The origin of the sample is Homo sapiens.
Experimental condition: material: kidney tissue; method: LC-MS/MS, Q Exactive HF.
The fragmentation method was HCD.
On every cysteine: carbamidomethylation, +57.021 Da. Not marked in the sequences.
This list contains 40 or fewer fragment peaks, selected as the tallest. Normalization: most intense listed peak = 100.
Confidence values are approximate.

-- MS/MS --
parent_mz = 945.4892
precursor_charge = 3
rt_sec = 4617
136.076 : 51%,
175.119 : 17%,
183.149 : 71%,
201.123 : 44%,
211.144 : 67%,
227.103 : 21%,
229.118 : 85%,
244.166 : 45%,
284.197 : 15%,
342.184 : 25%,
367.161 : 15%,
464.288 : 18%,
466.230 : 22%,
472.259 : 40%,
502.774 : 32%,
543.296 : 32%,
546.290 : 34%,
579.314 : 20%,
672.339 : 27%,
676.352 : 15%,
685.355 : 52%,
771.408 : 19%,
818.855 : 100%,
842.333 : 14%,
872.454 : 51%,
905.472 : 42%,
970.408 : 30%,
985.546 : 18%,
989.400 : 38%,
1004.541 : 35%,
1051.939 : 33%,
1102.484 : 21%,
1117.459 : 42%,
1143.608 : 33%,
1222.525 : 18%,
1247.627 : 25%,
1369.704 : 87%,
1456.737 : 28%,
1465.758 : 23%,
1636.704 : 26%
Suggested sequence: LPPGVDPTQVSSSLSPEGTLTVEAPMPK 99%
Modified residues: none | Chemical formula: C124H204N30O43S | Error: +1.4 ppm | Intensity explained: 64% | Protein's organism: Homo sapiens | Residues whose order the peaks leave open: L1-P2, P3-V5, P7-Q9, S11-L14, P16-E17, G18-T19, P25-M26, P27-K28
Marked peaks:
a2	183.149
internal SL	201.123
b2	211.144
internal PE	227.103
internal VE	229.118
y2	244.166
b5	464.288
internal PPGVD	466.230
y4	472.259
y5	543.296
b6	579.314
y6	672.339
y13-H2O^2+	676.352
y13^2+	685.355
y7	771.408
y8	872.454
b9	905.472
y9	985.546
b10	1004.541
y11	1143.608
b13-H2O	1247.627
y13	1369.704
y14	1456.737
b15	1465.758